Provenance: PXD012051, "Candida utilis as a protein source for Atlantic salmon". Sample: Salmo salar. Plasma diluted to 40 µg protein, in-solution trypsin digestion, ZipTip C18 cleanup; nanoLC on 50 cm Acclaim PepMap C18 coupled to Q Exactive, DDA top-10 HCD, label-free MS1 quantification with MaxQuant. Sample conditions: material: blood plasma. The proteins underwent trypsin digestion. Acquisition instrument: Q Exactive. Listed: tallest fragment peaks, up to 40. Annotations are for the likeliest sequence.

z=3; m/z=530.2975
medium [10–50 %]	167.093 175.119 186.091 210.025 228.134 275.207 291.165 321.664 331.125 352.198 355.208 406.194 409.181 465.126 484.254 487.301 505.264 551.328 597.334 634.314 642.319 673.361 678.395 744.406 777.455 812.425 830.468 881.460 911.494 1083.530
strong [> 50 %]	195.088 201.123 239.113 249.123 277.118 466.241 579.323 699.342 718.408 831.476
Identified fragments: {"y3": 291.165, "y4": 406.194, "y5": 505.264, "y6": 642.319, "y6++": 321.664, "y7": 699.342, "y8": 812.425, "b2": 239.113, "b3": 352.198, "b4": 466.241, "b7": 777.455, "y4-NH3++": 195.088, "internal GHVD": 409.181}
Best hit: THINVVIIGHVDSGK 75% or THINVIVIGHVDSGK 25%
Precursor neutral mass: 1587.871 Da